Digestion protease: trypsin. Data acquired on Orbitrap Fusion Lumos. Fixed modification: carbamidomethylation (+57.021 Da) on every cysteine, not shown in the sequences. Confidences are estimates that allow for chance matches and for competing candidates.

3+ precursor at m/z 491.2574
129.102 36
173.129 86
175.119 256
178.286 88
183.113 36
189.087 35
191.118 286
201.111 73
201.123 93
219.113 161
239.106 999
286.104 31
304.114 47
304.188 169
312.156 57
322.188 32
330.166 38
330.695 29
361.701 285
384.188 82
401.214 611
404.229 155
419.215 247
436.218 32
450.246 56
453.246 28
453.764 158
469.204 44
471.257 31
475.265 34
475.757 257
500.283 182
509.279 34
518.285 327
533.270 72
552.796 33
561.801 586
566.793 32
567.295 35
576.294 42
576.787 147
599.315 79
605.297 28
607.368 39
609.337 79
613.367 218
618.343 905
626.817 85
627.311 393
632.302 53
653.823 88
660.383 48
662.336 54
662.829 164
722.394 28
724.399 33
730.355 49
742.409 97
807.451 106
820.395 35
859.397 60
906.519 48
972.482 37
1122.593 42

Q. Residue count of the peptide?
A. It contains 12 residues.

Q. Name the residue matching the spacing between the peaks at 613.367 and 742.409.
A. Peak-to-peak difference 129.042; matches glutamate (E), residue mass 129.043.

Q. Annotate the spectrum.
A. y1 at 175.12, y3 at 401.21, y3++ at 201.11, y4 at 500.28, y5 at 613.37, y6 at 742.41, b4 at 471.26, b5 at 599.32, b6 at 730.36, b7 at 859.40, b8 at 972.48, y3-NH3 at 384.19, y6-H2O at 724.40, b4-H2O at 453.25, b10-NH3++ at 576.29

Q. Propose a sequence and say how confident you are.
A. DNKLQMELVPER
Match probability: 99%

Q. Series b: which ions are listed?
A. b4, b5, b6, b7 and b8.